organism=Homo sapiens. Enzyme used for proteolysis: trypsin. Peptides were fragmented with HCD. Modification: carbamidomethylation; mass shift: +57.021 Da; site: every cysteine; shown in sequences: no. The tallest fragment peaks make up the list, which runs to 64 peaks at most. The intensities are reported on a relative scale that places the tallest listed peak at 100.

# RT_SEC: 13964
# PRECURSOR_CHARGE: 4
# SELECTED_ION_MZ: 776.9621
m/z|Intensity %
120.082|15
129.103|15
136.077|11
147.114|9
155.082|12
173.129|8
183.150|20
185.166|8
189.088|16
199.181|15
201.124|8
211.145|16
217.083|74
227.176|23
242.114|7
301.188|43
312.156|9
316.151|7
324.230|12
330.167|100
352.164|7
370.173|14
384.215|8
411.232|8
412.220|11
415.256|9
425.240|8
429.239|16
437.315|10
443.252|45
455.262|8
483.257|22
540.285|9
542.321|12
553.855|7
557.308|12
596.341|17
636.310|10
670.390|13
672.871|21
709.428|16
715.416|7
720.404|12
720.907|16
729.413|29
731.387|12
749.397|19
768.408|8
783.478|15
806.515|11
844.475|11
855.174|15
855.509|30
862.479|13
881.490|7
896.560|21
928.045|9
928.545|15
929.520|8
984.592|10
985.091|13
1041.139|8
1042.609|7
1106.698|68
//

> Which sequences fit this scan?
SELLVPGSQLILGPHESKIPILLIQQPGK
Match confidence: secure

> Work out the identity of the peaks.
- y1-18, 129.103
- y1, 147.114
- int(PG), 155.082
- int(IP-28), 183.150
- a2, 189.088
- int(LL-28), 199.181
- int(IP), 211.145
- b2, 217.083
- int(LL), 227.176
- int(PGS), 242.114
- y3, 301.188
- b3-18, 312.156
- int(IPI), 324.230
- b3, 330.167
- int(PGSQ), 370.173
- y4-17, 412.220
- a4, 415.256
- b4-18, 425.240
- int(IPIL), 437.315
- b4, 443.252
- int(PGSQL), 483.257
- y5-17, 540.285
- b5, 542.321
- y10(2+), 553.855
- y5, 557.308
- int(PGSQLI), 596.341
- y6, 670.390
- y7, 783.478
- y24(3+), 855.174
- y24(3+) isotope, 855.509
- y8, 896.560
- y17(2+), 928.045
- y17(2+) isotope, 928.545
- y18(2+), 984.592
- y18(2+) isotope, 985.091
- y19(2+), 1041.139
- y10, 1106.698